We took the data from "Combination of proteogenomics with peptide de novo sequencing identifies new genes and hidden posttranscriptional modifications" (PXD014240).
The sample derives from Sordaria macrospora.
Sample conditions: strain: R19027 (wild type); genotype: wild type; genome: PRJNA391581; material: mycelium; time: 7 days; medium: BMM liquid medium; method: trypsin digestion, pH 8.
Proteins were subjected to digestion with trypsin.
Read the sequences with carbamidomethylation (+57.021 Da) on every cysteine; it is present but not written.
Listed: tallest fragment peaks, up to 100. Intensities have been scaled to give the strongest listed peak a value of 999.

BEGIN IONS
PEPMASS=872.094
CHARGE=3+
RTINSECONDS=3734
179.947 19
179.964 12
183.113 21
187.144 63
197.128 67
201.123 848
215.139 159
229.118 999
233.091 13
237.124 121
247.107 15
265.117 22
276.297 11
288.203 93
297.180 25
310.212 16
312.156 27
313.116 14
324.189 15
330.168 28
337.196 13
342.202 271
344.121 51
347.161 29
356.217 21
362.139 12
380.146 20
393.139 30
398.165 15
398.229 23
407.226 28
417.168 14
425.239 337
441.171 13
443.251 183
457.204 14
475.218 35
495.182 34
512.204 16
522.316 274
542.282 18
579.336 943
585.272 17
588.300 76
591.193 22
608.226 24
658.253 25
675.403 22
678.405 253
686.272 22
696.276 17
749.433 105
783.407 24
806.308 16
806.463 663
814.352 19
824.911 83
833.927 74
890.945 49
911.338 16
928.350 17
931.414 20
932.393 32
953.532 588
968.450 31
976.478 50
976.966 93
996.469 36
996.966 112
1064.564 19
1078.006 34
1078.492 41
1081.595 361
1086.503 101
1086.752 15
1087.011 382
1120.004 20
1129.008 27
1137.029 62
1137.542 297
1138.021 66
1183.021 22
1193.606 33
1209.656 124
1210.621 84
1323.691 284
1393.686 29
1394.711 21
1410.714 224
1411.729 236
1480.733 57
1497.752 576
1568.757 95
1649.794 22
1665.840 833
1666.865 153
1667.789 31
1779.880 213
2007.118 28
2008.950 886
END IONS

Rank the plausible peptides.
1) DLLTYGGDNPASSNQQFGAVGPHLR | very strong, 99%

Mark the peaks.
187.14 is internal LT-CO | 197.13 is internal LT-H2O | 201.12 is a2 | 215.14 is internal LT | 229.12 is b2 | 237.12 is internal TY-CO | 247.11 is internal TY-H2O | 265.12 is internal TY | 288.20 is y2 | 324.19 is b3-H2O | 342.20 is b3 | 344.12 is internal GGDN | 393.14 is internal YGGD | 398.17 is internal DNPA | 425.24 is b4-H2O | 443.25 is b4 | 457.20 is internal PASSN | 522.32 is y4 | 579.34 is y5 | 588.30 is b5-H2O | 678.41 is y6 | 749.43 is y7 | 806.46 is y8 | 824.91 is y16-NH3 2+ | 931.41 is b9-H2O | 932.39 is b9-NH3 | 953.53 is y9 | 976.48 is y19 2+ | 996.47 is y20-NH3 2+ | 1064.56 is y10-NH3 | 1078.01 is y21-NH3 2+ | 1081.60 is y10 | 1086.50 is y21 2+ | 1137.03 is y22 2+ | 1209.66 is y11 | 1323.69 is y12 | 1393.69 is y13-NH3 | 1410.71 is y13 | 1411.73 is y13 isotope | 1480.73 is y14-NH3 | 1497.75 is y14 | 1665.84 is y16 | 1779.88 is y17 | 2008.95 is y20

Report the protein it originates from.
Importin N-terminal domain-containing protein (SMACR_00993, A0A8S8ZHG6), residues 822 to 846.

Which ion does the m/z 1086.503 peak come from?
Peak m/z 1086.503 -> y21 2+: the last 21 residues (YGGDNPASSNQQFGAVGPHLR), charge 2+.

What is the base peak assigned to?
The signal at m/z 229.118 corresponds to b2, namely the first 2 residues (DL), charge 1+.